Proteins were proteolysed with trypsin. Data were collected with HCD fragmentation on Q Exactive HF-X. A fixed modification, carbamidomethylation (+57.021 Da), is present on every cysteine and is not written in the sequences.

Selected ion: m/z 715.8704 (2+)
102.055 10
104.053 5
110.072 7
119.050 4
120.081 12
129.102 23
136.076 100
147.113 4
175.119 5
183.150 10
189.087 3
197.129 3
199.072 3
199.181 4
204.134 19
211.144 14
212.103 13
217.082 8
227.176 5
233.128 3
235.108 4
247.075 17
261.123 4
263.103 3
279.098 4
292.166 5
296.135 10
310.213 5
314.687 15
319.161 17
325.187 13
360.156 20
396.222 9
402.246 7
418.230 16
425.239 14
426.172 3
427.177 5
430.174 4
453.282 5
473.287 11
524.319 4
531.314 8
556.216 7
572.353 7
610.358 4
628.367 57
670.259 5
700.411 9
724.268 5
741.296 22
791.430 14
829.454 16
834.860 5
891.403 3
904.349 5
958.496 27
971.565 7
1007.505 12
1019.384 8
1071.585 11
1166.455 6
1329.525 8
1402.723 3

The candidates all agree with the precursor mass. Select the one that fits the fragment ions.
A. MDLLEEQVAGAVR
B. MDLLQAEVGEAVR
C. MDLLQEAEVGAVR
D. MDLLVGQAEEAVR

A, sequence MDLLEEQVAGAVR.

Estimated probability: 0.99
Explained peaks: y1 (175.12), y4 (402.25), y5 (473.29), y6 (572.35), y7 (700.41), y8 (829.45), y9 (958.50), y10 (1071.59), b2 (247.08), b3 (360.16), Imm-E (102.06), Imm-M (104.05)
Likely co-fragmented peptide: GTHMENAYDFYKPNLASEYPLVDGK, 4+, precursor 715.59. Ions: y1 (147.11), y2 (204.13), b3 (296.14), y3 (319.16), y4 (418.23), b4 (427.18), y5 (531.31), b5 (556.22), y6 (628.37), b6 (670.26), b7 (741.30), y7 (791.43), y9 (1007.51), b9 (1019.38), b10 (1166.46), b11 (1329.53), y13 (1402.72)